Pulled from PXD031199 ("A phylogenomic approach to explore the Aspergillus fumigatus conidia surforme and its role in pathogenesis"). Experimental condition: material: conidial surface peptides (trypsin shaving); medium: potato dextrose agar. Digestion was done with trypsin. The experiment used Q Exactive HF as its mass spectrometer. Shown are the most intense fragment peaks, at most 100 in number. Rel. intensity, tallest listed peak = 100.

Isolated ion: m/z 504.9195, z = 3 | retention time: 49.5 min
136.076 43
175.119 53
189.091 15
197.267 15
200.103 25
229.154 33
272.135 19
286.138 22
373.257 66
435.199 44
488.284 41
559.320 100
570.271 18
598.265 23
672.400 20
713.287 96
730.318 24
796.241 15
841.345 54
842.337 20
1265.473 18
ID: RDYYDQIADVVR (0.99)
Mods: none
Formula: C66H101N19O22
Share of listed intensity explained: 78%
Backbone bonds with an ion: 9 of 11
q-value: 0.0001
Measured neutral mass: 1511.737 Da
Termini: one end was not made by the enzyme
Explained peaks:
  136.076 immonium Y
  175.119 y1
  272.135 b2
  286.138 internal ADV
  373.257 y3
  435.199 b3
  488.284 y4
  559.320 y5
  570.271 a4
  598.265 b4
  672.400 y6
  713.287 b5
  841.345 b6